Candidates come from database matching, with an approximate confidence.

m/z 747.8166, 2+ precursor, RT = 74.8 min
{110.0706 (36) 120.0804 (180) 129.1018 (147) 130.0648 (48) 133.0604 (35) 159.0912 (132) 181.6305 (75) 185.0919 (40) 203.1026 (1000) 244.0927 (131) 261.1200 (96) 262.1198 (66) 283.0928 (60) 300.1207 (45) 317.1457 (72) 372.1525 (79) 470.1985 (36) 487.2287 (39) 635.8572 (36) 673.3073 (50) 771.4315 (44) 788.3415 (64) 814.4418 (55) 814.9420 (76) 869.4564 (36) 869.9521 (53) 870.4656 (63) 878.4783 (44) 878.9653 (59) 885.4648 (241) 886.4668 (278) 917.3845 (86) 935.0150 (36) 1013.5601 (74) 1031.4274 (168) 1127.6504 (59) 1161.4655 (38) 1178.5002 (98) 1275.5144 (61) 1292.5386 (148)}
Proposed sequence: WGDKWDENFNPS, very strong
Mods: none
Chemical formula: C68H87N17O22
Calculated mass: 1493.6212 Da
Precursor mass error: -1.7 ppm
Explained intensity: 59%
Bonds covered: 7 of 11
Observed mass: 1493.619 Da
Stretches of unproven order: W1-K4, P11-S12
Peak labels: 120.0804 is immonium F; 159.0912 is immonium W; 185.0919 is y2-H2O; 203.1026 is y2; 244.0927 is internal-EN; 262.1198 is internal-NF; 300.1207 is y3-NH3; 317.1457 is y3; 470.1985 is b4-NH3; 487.2287 is b4; 673.3073 is b5; 788.3415 is b6; 917.3845 is b7; 1031.4274 is b8; 1161.4655 is b9-NH3; 1178.5002 is b9; 1275.5144 is b10-NH3; 1292.5386 is b10

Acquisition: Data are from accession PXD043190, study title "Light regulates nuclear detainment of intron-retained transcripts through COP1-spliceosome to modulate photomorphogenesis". Source species: Arabidopsis thaliana. The sample: genotype: DCS3 overexpression (HA tag); treatment: immunoprecipitation bait DCS3 (HA tag). The digestion used trypsin. Mass spectrometer: Orbitrap Fusion. Fragmentation method: HCD.